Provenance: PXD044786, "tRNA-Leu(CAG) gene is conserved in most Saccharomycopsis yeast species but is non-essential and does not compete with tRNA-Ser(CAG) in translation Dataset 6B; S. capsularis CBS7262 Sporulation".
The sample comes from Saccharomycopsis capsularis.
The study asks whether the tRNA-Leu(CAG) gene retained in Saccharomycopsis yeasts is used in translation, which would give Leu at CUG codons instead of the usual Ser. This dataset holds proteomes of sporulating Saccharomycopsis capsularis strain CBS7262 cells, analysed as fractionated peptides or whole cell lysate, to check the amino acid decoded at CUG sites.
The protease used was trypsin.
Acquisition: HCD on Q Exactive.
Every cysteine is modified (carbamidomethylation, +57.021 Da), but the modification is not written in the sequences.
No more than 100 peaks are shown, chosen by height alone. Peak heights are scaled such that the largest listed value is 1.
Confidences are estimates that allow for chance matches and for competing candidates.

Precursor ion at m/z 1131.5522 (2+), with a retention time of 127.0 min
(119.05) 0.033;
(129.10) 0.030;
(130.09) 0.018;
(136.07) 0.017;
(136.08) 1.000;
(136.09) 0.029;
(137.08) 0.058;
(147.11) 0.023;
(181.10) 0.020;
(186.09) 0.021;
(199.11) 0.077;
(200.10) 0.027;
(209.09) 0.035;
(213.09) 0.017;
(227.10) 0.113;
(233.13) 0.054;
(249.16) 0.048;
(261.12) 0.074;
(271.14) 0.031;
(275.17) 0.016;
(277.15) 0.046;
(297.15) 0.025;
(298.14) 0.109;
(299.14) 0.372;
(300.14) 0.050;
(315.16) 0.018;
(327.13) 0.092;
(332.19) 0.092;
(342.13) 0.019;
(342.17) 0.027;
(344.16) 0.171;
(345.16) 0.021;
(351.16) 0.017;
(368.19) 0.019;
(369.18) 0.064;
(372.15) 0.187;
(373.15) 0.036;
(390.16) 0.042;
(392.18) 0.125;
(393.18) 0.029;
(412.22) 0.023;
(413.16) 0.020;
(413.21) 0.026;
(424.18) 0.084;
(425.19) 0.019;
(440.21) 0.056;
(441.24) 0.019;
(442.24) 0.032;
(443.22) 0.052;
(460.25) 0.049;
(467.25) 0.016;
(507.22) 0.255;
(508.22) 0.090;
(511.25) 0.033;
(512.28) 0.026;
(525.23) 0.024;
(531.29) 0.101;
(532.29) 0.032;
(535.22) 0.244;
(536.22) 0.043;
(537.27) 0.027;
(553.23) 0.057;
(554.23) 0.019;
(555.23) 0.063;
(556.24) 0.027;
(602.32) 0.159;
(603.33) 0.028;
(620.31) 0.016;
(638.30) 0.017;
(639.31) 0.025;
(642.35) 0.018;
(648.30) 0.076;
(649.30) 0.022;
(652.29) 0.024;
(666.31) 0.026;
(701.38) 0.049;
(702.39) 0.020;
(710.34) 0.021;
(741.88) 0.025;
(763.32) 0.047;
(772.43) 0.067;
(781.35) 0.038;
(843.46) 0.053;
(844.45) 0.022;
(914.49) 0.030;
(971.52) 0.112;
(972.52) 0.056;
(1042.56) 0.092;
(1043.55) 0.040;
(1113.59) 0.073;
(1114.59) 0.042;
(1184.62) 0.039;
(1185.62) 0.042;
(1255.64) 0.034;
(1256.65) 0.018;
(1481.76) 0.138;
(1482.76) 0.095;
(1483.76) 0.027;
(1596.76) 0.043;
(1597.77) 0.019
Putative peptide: EPYYLDPEAAAAGAAAVAAQGQK [99%]
PTMs: none; Chemical formula: C100H152N26O34; Monoisotopic mass: 2261.0964 Da; Mass error: -2.9 ppm; Backbone bonds with an ion: 19 of 22; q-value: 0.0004; Protein: phosphoglycerate mutase (2,3-diphosphoglycerate-dependent) (DASC09_027150, A0AAV5QM16); Neutral mass: 2261.090 Da; Order taken from the database: E1-P2, P7-A9
Matched peaks: y1 +K = 147.11, y2 +Q = 275.17, y3 +G = 332.19, y4 +Q = 460.25, y5 +A = 531.29, y6 +A = 602.32, y7 +V = 701.38, y8 +A = 772.43, y9 +A = 843.46, y10 +A = 914.49, y11 +G = 971.52, y12 +A = 1042.56, y13 +A = 1113.59, y14 +A = 1184.62, y17 +PEA = 1481.76, b2 +EP = 227.10, b3 +Y = 390.16, b4 +Y = 553.23, b5 +L = 666.31, b6 +D = 781.35, y1-18 = 129.10, y1-17 = 130.09, y3-17 = 315.16, y4-18 = 442.24, y4-17 = 443.22, b2-18 = 209.09, b3-18 = 372.15, b4-18 = 535.22, b5-18 = 648.30, b6-18 = 763.32, a2 = 199.11, a4 = 525.23, int(QG) = 186.09, int(AQ) = 200.10, int(DP) = 213.09, int(PY-28) = 233.13, int(YL-28) = 249.16, int(PY) = 261.12, int(AAQ) = 271.14, int(YL) = 277.15, int(PEA) = 298.14, int(YY-28) = 299.14, int(YY) = 327.13, int(DPE) = 342.13, int(PEAA) = 369.18, int(YLD) = 392.18, int(DPEA) = 413.16, int(PYY) = 424.18, int(YYL) = 440.21, int(PEAAAA) = 511.25, int(PYYL) = 537.27, Imm-Y = 136.08, Imm-Y 13C = 137.08, int(YY-28) 13C = 300.14, b3-18 13C = 373.15, int(YLD) 13C = 393.18, int(PYY) 13C = 425.19, y5 13C = 532.29, b4-18 13C = 536.22, b4 13C = 554.23, y6 13C = 603.33, b5-18 13C = 649.30, y7 13C = 702.39, y11 13C = 972.52, y13 13C = 1114.59, y14 13C = 1185.62, y17 13C = 1482.76, y17 13C2 = 1483.76